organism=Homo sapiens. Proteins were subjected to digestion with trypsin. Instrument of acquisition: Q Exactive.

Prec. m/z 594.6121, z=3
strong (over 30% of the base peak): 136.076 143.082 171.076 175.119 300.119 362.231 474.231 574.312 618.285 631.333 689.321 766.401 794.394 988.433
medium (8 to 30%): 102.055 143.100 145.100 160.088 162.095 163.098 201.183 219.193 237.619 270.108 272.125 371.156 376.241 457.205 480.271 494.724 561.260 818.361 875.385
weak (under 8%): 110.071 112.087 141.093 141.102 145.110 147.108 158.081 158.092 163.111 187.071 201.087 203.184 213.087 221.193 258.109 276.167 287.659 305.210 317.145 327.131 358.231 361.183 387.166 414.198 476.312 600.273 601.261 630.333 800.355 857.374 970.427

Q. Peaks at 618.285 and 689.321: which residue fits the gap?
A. Observed difference: 71.036. Matching residue: alanine (A). Residue mass: 71.037.

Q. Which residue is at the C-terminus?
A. Arginine, i.e. R.

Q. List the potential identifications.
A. [+304.2054]-GPDGYP[+15.9949]GEAGSP[+15.9949]GER (90%)

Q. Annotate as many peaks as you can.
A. E immonium = 102.055; R-NH3 immonium = 112.087; Y immonium = 136.076; int(P[+15.9949]G-CO) = 143.082; y1-NH3+ = 158.092; int(P[+15.9949]G) = 171.076; y1+ = 175.119; int(GE) = 187.071; int(EA) = 201.087; int(PD) = 213.087; y4++ = 237.619; int(GEA) = 258.109; int(PDG) = 270.108; int(P[+15.9949]GE) = 300.119; tag ion = 305.210; y3+ = 361.183; b1+ = 362.231; int(P[+15.9949]GEA) = 371.156; y4-NH3+ = 457.205; y4+ = 474.231; y10++ = 494.724; y5+ = 561.260; b3+ = 574.312; y6-H2O+ = 600.273; y6-NH3+ = 601.261; y6+ = 618.285; b4+ = 631.333; y7+ = 689.321; a5+ = 766.401; b5+ = 794.394; y8-H2O+ = 800.355; y8+ = 818.361; y9-H2O+ = 857.374; y9+ = 875.385; y10-H2O+ = 970.427; y10+ = 988.433

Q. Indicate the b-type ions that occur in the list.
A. b1, b3, b4 and b5.